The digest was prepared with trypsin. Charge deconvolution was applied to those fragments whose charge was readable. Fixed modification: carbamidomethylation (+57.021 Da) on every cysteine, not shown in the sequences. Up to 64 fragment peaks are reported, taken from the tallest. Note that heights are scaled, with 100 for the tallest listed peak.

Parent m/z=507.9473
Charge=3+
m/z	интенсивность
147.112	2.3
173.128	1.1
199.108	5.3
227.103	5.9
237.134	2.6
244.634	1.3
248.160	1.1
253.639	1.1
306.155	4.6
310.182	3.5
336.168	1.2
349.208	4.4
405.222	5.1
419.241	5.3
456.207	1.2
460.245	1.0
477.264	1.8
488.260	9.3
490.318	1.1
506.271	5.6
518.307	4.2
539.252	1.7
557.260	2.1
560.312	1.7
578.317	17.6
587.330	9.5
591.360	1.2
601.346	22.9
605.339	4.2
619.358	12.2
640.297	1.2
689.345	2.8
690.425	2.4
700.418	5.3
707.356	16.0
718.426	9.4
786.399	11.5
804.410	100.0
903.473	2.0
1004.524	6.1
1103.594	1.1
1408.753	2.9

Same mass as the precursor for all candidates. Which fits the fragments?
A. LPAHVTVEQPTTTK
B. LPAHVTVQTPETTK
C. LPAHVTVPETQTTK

C fits best. b and y ions matched in the spectrum: 14 for A, 13 for B and 16 for C.

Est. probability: 0.99
Peak labels: y1 = 147.112; y2 = 248.160; y3 = 349.208; y4 = 477.264; y5 = 578.317; y6 = 707.356; y7 = 804.410; y8 = 903.473; y9 = 1004.524; y10 = 1103.594; y13 = 1408.753; b4 = 419.241; b5 = 518.307; b6 = 619.358; b6^2 = 310.182; b7 = 718.426; y4-NH3 = 460.245; y5-H2O = 560.312; y6-H2O = 689.345; y7-H2O = 786.399; b6-H2O = 601.346; b7-H2O = 700.418; a6 = 591.360; a7 = 690.425; PE-CO internal = 199.108; PE internal = 227.103; HV internal = 237.134; PAH internal = 306.155; PAHV internal = 405.222; PETQ internal = 456.207; PAHVT internal = 506.271; PETQT internal = 557.260; PAHVTV internal = 605.339